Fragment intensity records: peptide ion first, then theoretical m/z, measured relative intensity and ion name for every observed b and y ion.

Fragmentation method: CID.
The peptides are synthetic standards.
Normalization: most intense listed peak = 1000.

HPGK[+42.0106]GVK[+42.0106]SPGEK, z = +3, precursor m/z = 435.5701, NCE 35
147.113[40] y1,
215.618[50] y4^2,
231.627[60] b4^2,
235.119[140] b2,
259.134[100] y5^2,
260.137[140] b5^2,
309.672[350] b6^2,
333.177[20] y3,
344.187[310] y6^2,
393.721[110] y7^2,
394.724[1000] b7^2,
422.232[110] y8^2,
430.230[300] y4,
462.246[120] b4,
486.767[20] b9^2,
507.285[20] y9^2,
515.277[40] b10^2,
517.262[810] y5,
519.267[300] b5,
535.796[130] y10^2,
579.799[90] b11^2,
584.322[130] y11^2,
618.336[170] b6,
687.367[760] y6,
786.436[20] y7,
788.441[40] b7,
843.457[20] y8,
875.473[20] b8

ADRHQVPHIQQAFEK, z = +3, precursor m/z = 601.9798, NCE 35
187.071[14] b2,
212.116[14] y3^2,
240.619[81] b4^2,
276.155[135] y2,
304.649[108] b5^2,
343.172[162] b3,
354.183[108] b6^2,
375.693[54] y6^2,
402.709[54] b7^2,
423.224[54] y3,
432.235[54] y7^2,
471.239[392] b8^2,
480.231[135] b4,
494.261[122] y4,
500.764[203] y8^2,
527.781[176] b9^2,
549.291[1000] y9^2,
591.810[257] b10^2,
608.290[81] b5,
622.320[95] y5,
655.839[284] b11^2,
662.854[68] y11^2,
691.358[365] b12^2,
707.358[933] b6,
731.383[297] y12^2,
750.378[270] y6,
764.892[338] b13^2,
804.411[54] b7,
809.434[41] y13^2,
829.413[784] b14^2,
863.462[351] y7,
866.948[27] y14^2,
941.470[108] b8,
1000.521[122] y8,
1054.554[27] b9,
1097.574[189] y9,
1182.613[14] b10

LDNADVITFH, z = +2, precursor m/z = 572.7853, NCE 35
229.118[160] b2,
303.145[80] y2,
343.161[130] b3,
401.708[20] y7^2,
404.193[730] y3,
414.198[250] b4,
458.730[120] y8^2,
516.243[80] y9^2,
517.277[920] y4,
529.225[240] b5,
616.345[470] y5,
628.294[320] b6,
731.372[1000] y6,
741.378[240] b7,
802.409[320] y7,
842.425[70] b8,
916.452[620] y8,
989.494[50] b9,
1031.479[130] y9

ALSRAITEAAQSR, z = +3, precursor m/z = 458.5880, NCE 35
175.119[50] y1,
185.128[170] b2,
195.608[30] y3^2,
214.634[20] b4^2,
231.127[140] y4^2,
262.151[280] y2,
266.646[170] y5^2,
272.160[110] b3,
306.695[140] b6^2,
331.167[110] y6^2,
357.219[300] b7^2,
381.691[350] y7^2,
390.210[770] y3,
421.740[640] b8^2,
428.262[160] b4,
438.233[280] y8^2,
461.247[40] y4,
492.777[560] b10^2,
499.299[70] b5,
532.284[660] y5,
551.802[90] y10^2,
556.807[160] b11^2,
595.318[1000] y11^2,
600.323[230] b12^2,
612.383[380] b6,
651.860[40] y12^2,
661.326[230] y6,
713.430[190] b7,
762.374[200] y7,
842.473[170] b8,
913.510[60] b9,
984.547[10] b10

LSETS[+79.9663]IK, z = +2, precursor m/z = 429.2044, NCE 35
147.113[80] y1,
201.123[740] b2,
260.197[160] y2,
329.146[420] y5^2,
330.166[50] b3,
372.662[110] y6^2,
528.243[280] y4,
598.212[20] b5,
657.286[1000] y5,
711.296[50] b6,
744.318[790] y6

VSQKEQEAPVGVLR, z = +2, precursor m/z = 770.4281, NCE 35
288.203[70] y2,
315.166[30] b3,
387.271[40] y3,
443.261[100] b4,
444.293[160] y4,
543.361[20] y5,
572.304[260] b5,
613.349[430] y11^2,
626.830[10] b12^2,
640.414[980] y6,
677.378[240] y12^2,
683.372[40] b13^2,
700.362[140] b6,
711.451[860] y7,
720.894[290] y13^2,
829.405[300] b7,
840.494[430] y8,
900.442[400] b8,
968.552[750] y9,
997.495[10] b9,
1096.563[120] b10,
1097.595[1000] y10,
1153.585[20] b11,
1225.690[130] y11,
1252.653[120] b12,
1365.737[110] b13

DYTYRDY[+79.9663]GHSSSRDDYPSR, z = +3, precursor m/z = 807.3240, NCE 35
359.204[41] y3,
498.231[27] y8^2,
522.267[781] y4,
541.747[55] y9^2,
585.263[55] y10^2,
637.294[110] y5,
653.792[14] y11^2,
682.303[41] y12^2,
699.310[82] b5,
752.321[55] y6,
814.337[110] b6,
834.826[96] b13^2,
861.331[41] y14^2,
892.339[384] b14^2,
949.852[1000] b15^2,
1031.384[55] b16^2,
1057.366[27] b7,
1114.388[96] b8,
1251.447[41] b9

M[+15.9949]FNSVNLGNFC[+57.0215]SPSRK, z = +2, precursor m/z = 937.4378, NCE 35
390.246[83] y3,
409.154[167] b3,
487.299[250] y4,
496.186[167] b4,
526.751[167] y9^2,
574.331[250] y5,
640.314[167] y11^2,
689.848[250] y12^2,
709.297[167] b6,
733.364[250] y13^2,
734.361[333] y6,
790.386[750] y14^2,
822.381[333] b7,
863.920[583] y15^2,
864.385[500] b15^2,
879.403[417] b8,
881.430[1000] y7,
993.446[167] b9,
995.473[250] y8,
1052.494[917] y9,
1140.514[83] b10,
1165.578[417] y10,
1279.621[833] y11,
1378.690[167] y12,
1387.577[83] b12,
1571.662[83] b14